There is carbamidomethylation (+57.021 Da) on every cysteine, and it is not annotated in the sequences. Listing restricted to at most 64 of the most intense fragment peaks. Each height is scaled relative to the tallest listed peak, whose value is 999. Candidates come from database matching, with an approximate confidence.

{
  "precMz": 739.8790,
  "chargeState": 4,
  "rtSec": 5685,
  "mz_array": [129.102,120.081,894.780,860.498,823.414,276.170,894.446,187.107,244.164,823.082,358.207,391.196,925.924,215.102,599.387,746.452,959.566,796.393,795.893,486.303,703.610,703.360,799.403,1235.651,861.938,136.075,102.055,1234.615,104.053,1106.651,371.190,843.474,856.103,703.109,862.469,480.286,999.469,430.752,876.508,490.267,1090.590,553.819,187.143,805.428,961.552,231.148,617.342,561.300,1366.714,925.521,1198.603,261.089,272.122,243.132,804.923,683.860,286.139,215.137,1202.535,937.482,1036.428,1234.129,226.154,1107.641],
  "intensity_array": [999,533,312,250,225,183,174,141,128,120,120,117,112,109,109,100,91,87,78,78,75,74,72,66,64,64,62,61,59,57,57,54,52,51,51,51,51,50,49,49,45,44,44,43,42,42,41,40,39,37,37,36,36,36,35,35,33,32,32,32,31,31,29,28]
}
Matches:
1. FKDVAGCEEAKLEIMEFVNFLKNPK (confidence 0.99)
Mods: only the fixed ones | Elemental formula: C134H210N32O39S2 | Theoretical neutral mass: 2955.4874 Da | Mass error: -0.2 ppm | Matched intensity: 87% | Precursor neutral mass: 2955.487 Da
Fragment assignments:
129.102: y1-H2O
120.081: imm. F
894.780: y23(3+) M+1
860.498: y7
823.414: y21(3+) M+1
276.170: b2
894.446: y23(3+)
187.107: int. DV-CO
244.164: y2
823.082: y21(3+)
358.207: y3
391.196: b3
925.924: b16(2+)
215.102: int. DV
599.387: y5
746.452: y6
959.566: y8
796.393: b14(2+) M+1
795.893: b14(2+)
486.303: y4
703.610: y24(4+) M+2
703.360: y24(4+) M+1
799.403: y20(3+)
102.055: imm. E
104.053: imm. M
843.474: y7-NH3
856.103: y22(3+)
703.109: y24(4+)
480.286: y8(2+)
999.469: b17(2+)
430.752: y7(2+)
490.267: b4
553.819: y9(2+)
805.428: y13(2+) M+1
617.342: y15(3+)
561.300: b5
1366.714: y11
925.521: y15(2+)
1198.603: y20(2+)
261.089: int. ME
243.132: int. LE
804.923: y13(2+)
683.860: y11(2+)
286.139: int. DVA
215.137: int. LE-CO
1036.428: b9
1234.129: y21(2+)
226.154: y2-H2O

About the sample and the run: Source species: Homo sapiens. Sample details: extract: whole proteome; method: triplex SILAC (light/medium/heavy), basic reversed-phase fractionation, Q Exactive; silac mix: light lenalidomide 1 uM, medium lenalidomide 10 uM, heavy DMSO; fraction: 07. The proteins were cleaved with trypsin. The fragmentation method was HCD.